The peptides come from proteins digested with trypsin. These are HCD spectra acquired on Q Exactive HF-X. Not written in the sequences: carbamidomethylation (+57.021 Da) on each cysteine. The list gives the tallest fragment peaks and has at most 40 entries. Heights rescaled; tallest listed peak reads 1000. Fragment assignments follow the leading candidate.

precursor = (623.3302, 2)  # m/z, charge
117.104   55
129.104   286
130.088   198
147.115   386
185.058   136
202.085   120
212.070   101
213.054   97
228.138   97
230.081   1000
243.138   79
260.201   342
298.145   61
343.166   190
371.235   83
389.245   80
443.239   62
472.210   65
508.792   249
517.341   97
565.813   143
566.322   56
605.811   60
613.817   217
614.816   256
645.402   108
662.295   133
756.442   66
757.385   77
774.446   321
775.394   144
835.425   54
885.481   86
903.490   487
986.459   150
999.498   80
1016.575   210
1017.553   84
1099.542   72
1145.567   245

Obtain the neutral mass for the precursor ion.
That works out to 1244.646 Da: (m/z − 1.00728) × 2.

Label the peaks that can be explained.
  147.115 y1+ +K
  260.201 y2+ +L
  389.245 y3+ +E
  517.341 y4+ +K
  645.402 y5+ +Q
  774.446 y6+ +E
  903.490 y7+ +E
  1016.575 y8+ +L
  508.792 y8++
  565.813 y9++ +N
  230.081 b2+ +DN
  343.166 b3+ +L
  472.210 b4+ +E
  986.459 b8+
  1099.542 b9+ +L
  129.104 y1-H2O+
  130.088 y1-NH3+
  371.235 y3-H2O+
  756.442 y6-H2O+
  885.481 y7-H2O+
  443.239 y7-H2O++
  212.070 b2-H2O+
  213.054 b2-NH3+
  202.085 a2+
  614.816 parent-NH3++
  228.138 int. NL
  243.138 int. LE

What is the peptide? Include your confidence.
DNLEEQKELK - near certain

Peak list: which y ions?
y1, y2, y3, y4, y5, y6, y7, y8 and y9.